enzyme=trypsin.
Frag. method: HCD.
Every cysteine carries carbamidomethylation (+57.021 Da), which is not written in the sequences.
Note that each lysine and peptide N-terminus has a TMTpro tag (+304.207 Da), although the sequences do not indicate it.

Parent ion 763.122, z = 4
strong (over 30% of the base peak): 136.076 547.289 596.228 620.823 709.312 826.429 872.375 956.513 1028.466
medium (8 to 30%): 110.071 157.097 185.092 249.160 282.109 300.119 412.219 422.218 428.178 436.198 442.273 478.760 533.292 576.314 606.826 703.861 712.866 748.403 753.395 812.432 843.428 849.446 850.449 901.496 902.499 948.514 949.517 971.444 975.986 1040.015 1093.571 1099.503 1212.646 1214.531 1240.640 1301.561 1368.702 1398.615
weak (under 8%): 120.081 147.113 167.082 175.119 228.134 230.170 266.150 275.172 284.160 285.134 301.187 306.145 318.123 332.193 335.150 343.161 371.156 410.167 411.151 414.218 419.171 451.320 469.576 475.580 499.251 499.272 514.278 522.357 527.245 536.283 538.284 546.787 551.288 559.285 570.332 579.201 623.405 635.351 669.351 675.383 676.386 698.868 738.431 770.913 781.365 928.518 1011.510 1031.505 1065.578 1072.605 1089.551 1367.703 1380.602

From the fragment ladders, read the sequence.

The precursor has m/z 763.122 and charge 4+, which gives a neutral mass of 3048.459 Da.

y series from the C-terminal end, starting value H2O + H+ (19.018):
y1 175.119: +156.101 = R
y2 335.150: +160.031 = C(+57.02)
y3 436.198: +101.048 = T
y4 596.228: +160.030 = C(+57.02)
y5 709.312: +113.084 = L/I
y6 872.375: +163.063 = Y
y7 971.444: +99.069 = V
y8 1028.466: +57.022 = G
y9 1099.503: +71.037 = A
y10 1214.531: +115.028 = D
y11 1301.561: +87.030 = S
y12 1398.615: +97.054 = P
Intact peptide (MH+) less the final y ion: 1650.85 = a gap that this step does not resolve

Stepping through the b ions from the N-terminus, beginning from a proton (1.007):
b1 442.273: +441.266 = H with the terminal +304.21
b2 570.332: +128.059 = Q
b ion 843.428: +273.096 = maybe C(+57.02) + L/I, or S + W; order not shown
b ion 956.513: +113.085 = L/I
b ion 1093.571: +137.058 = H
b ion 1240.640: +147.069 = F

Between the cleavages of b 1240.640 and y 1398.615, by the precursor mass: 411.22 = a gap that this step does not resolve

Putting the steps together: HQ<273.096>LHF<411.22>PSDAGVYLCTCR. This is not a full sequence. Mass does not tell L from I, so L stands for either.

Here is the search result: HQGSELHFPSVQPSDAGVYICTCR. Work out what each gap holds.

273.096 Da is GSE, whose residues add up to 273.096.
411.22 Da is PSVQ, whose residues add up to 411.212.
Its calculated mass is 3048.451 Da, and the precursor gives 3048.459.

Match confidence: near certain
Fragment assignments: H immonium (110.071) | F immonium (120.081) | Y immonium (136.076) | internal GV (157.097) | internal PS-H2O (167.082) | y1 (175.119) | internal PS (185.092) | internal VQ (228.134) | internal PSV-H2O (266.150) | internal PSD-H2O (282.109) | internal PSV (284.160) | internal HF (285.134) | internal PSD (300.119) | y2-NH3 (318.123) | y2 (335.150) | internal DAGV (343.161) | internal PSDA (371.156) | internal PSVQ (412.219) | b8 3+ (414.218) | y3-NH3 (419.171) | b5 2+ (422.218) | y6-NH3 2+ (428.178) | y3 (436.198) | b1 (442.273) | b10 3+ (475.580) | b6 2+ (478.760) | internal PSDAGV (527.245) | b7-H2O 2+ (538.284) | b7 2+ (547.289) | b12 3+ (551.288) | b2 (570.332) | y4-NH3 (579.201) | y4 (596.228) | b8 2+ (620.823) | b9 2+ (669.351) | b10-H2O 2+ (703.861) | y5 (709.312) | b10 2+ (712.866) | b11-H2O 2+ (753.395) | b12 2+ (826.429) | b5 (843.428) | y6 (872.375) | a6 (928.518) | b6 (956.513) | y7 (971.444) | b15 2+ (975.986) | b16 2+ (1011.510) | y8 (1028.466) | b17-NH3 2+ (1031.505) | b17 2+ (1040.015) | a7 (1065.578) | b18 2+ (1089.551) | b7 (1093.571) | y9 (1099.503) | a8 (1212.646) | y10 (1214.531) | b8 (1240.640) | y11 (1301.561) | y12-H2O (1380.602) | y12 (1398.615)